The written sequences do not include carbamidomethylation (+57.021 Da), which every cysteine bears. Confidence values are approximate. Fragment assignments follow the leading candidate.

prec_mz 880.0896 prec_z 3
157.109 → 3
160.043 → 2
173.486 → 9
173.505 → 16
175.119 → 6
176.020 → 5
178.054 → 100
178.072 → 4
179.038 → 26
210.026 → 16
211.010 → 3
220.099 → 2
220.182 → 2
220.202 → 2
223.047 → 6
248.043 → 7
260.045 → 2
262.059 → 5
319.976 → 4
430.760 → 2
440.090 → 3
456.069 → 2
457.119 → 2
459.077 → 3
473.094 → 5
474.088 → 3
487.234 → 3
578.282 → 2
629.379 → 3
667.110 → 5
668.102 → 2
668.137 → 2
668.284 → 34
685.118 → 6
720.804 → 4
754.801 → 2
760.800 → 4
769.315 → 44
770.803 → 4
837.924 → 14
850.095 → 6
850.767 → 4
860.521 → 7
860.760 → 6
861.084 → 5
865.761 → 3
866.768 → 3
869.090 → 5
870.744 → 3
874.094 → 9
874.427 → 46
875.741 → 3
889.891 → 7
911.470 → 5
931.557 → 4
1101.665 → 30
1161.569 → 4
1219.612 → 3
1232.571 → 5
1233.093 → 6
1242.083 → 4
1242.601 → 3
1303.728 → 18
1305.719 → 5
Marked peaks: y1 +R 175.119, y7 860.521, y7^2+ 430.760, y8 +A 931.557, y10 +GL 1101.665, y12 +SD 1303.728, y16^2+ 911.470, y20^2+ 1161.569, b7^2+ 487.234, b10^2+ +CSD 668.284, b12^2+ +SD 769.315, b15^2+ +GLA 889.891, b21^2+ 1232.571, y1-18 157.109, y21-17^2+ 1233.093, b12-17^2+ 760.800, parent-18^3+ 874.094, parent-17^3+ 874.427
Candidates, best first:
  RCPHHERCSDSDGLAPPQHLIR (90%)
Calculated mass: 2637.2401 Da; Error: +2.6 ppm; Intensity explained: 42%; Bonds covered: 8 of 21; Observed mass: 2637.247 Da; Order not fixed by the main ion series: R1-C2, P3-E6, C8-D10, S11-D12, G13-L14, P16-I21

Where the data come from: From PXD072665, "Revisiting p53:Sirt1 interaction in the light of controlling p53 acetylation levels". Organism of origin: Homo sapiens. Sample conditions: material: recombinant acetylated p53 with Sirt1; genotype: p53 wild type (tetrameric), acetylated by p300; treatment: Sirt1 deacetylation with NAD+; time: 0 min after Sirt1 addition; extract: ArgC digest. Fragmentation was done with HCD.